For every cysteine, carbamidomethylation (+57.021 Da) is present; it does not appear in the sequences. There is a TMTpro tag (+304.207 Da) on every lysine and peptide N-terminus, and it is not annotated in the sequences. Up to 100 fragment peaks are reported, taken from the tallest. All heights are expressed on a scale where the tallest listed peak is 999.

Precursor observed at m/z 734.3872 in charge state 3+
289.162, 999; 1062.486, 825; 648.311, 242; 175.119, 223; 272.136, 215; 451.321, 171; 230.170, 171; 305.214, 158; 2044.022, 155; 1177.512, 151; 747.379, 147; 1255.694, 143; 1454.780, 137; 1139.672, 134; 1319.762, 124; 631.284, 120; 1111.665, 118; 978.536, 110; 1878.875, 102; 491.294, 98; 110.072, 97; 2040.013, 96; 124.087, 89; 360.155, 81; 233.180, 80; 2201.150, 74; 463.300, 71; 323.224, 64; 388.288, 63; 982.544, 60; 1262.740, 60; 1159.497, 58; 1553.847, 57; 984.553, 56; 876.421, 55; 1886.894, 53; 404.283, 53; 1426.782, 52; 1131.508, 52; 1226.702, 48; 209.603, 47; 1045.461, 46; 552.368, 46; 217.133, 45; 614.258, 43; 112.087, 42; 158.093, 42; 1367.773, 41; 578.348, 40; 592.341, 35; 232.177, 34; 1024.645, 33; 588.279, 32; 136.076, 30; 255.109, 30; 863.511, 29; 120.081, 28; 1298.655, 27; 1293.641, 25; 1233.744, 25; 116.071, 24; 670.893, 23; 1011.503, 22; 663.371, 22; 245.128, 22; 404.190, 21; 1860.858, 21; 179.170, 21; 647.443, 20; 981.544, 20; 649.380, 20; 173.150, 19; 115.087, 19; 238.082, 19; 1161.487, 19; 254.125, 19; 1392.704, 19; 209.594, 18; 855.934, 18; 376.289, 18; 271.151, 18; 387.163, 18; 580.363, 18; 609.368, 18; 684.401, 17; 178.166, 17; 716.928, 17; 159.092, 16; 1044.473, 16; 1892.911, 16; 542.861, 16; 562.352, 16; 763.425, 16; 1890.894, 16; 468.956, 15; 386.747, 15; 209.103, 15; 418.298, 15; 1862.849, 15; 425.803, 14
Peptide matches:
1. WTKN(deam)GEEVPFDNR (confident, 99%)
Mods: deamidation on N4 | Molecular formula: C86[13C]14H151N21[15N]4O30 | Theoretical neutral mass: 2200.1410 Da | Precursor error: -0.5 ppm | Cleavages seen: 10 of 12 | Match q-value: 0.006 | Protein's organism: Homo sapiens
Annotated peaks: 175.119 y1 +R, 289.162 y2 +N, 404.190 y3 +D, 648.311 y5 +PF, 747.379 y6 +V, 876.421 y7 +E, 1062.486 y9 +GE, 1177.512 y10 +N(deam), 855.934 y12++ +TK, 491.294 b1 +W, 592.341 b2 +T, 1024.645 b3 +K, 1139.672 b4 +N(deam), 663.371 b6++ +GE, 1454.780 b7 +E, 1553.847 b8 +V, 158.093 y1-NH3, 271.151 y2-H2O, 272.136 y2-NH3, 387.163 y3-NH3, 631.284 y5-NH3, 1044.473 y9-H2O, 1045.461 y9-NH3, 1159.497 y10-H2O, 463.300 a1, 1426.782 a7, 2201.150 parent, 217.133 int(PF-CO), 245.128 int(PF), 360.155 int(PFD), 649.380 int(TKN(deam)), 112.087 imm R-NH3, 120.081 imm F, 159.092 imm W, 305.214 cleaved tag

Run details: Material from Homo sapiens was analysed. Proteins were proteolysed with trypsin. Instrument: Q Exactive HF-X. Fragment m/z values are singly charged equivalents where a charge could be assigned, and as recorded otherwise.